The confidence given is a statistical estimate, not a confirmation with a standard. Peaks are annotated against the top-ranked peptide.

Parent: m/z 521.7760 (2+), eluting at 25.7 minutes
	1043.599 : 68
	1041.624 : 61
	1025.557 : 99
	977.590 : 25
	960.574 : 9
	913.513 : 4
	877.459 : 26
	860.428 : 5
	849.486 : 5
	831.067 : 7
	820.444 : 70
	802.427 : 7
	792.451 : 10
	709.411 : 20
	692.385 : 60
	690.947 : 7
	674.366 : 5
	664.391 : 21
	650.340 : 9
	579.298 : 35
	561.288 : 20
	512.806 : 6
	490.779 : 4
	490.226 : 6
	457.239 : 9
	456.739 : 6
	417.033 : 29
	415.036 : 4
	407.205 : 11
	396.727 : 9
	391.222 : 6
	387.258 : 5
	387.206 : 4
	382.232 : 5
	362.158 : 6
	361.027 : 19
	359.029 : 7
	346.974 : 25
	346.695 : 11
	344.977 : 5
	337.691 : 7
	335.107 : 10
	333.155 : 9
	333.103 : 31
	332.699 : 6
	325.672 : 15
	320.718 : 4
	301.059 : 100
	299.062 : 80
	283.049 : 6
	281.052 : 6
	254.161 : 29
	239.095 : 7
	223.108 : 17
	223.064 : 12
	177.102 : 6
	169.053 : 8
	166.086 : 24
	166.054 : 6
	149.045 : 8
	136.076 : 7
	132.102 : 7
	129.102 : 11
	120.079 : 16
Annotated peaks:
y_1: 166.086
y_2: 223.108
b_2: 254.161
b_3: 391.222
b_5: 579.298
b_6: 692.385
b_6^2: 346.695
b_7: 820.444
b_8: 877.459
y_3-H2O: 333.155
b_5-H2O: 561.288
b_6-H2O: 674.366
b_6-H2O^2: 337.691
b_7-H2O: 802.427
b_8-NH3: 860.428
a_6: 664.391
a_7: 792.451
immonium F: 120.079
Candidate sequences:
* RPHSTLQGF 99%
Modified residues: none
Elemental formula: C46H71N15O13
Theoretical neutral mass: 1041.5356 Da
Precursor error: +1.8 ppm
Share of listed intensity explained: 32%
Protein match: AP-4 complex accessory subunit Tepsin (TEPSIN, Q96N21)
Residues: 158-166
Protein's organism: Homo sapiens
Measured neutral mass: 1041.537 Da
Residues whose order the peaks leave open: R1-P2, S4-T5

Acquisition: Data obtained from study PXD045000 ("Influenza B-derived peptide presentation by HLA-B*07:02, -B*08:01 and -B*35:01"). This one is from Homo sapiens. The experiment did not involve protease digestion of the sample. Analysis was carried out on Q Exactive.